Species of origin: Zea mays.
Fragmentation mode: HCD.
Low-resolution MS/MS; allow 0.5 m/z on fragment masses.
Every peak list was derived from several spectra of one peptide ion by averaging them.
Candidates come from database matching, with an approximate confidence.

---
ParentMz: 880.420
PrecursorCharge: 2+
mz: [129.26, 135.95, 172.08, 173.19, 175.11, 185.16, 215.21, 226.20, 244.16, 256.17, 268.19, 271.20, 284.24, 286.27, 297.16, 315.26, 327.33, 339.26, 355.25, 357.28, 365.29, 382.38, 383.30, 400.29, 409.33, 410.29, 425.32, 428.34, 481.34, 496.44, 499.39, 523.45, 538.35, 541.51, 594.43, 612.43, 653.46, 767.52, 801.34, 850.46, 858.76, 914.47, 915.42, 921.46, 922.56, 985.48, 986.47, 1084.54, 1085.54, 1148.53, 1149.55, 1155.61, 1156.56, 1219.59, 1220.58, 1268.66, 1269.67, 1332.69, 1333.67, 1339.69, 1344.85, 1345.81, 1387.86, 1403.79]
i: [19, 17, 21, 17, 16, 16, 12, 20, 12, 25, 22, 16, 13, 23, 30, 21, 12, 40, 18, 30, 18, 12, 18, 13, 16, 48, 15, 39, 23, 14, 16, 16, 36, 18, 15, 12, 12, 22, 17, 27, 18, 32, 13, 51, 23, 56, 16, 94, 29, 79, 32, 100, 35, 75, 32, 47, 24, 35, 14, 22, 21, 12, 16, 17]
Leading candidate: AALTALAYAM[+15.9949]NDEFSR [0.99]
Mods: oxidation on M10 | Share of listed intensity explained: 45% | Bonds covered: 12 of 15 | Residues the ladder does not order: A1-L3, F14-S15
What each peak is: 1148.53 y(9) | 1219.59 y(10) | 985.48 y(8) | 410.29 b(5)-18 | 339.26 b(4)-18 | 428.34 b(5) | 538.35 y(4) | 1332.69 y(11) | 1220.58 y(10)+i | 1149.55 y(9)+i | 914.47 y(7) | 357.28 b(4) | 256.17 b(3) | 767.52 y(6) | 541.51 b(6) | 1403.79 y(12) | 986.47 y(8)+i | 523.45 b(6)-18 | 175.11 y(1) | 409.33 y(3) | 594.43 b(7)-18 | 400.29 a(5) | 915.42 y(7)+i | 653.46 y(5) | 244.16 y(2)-18 | 612.43 b(7)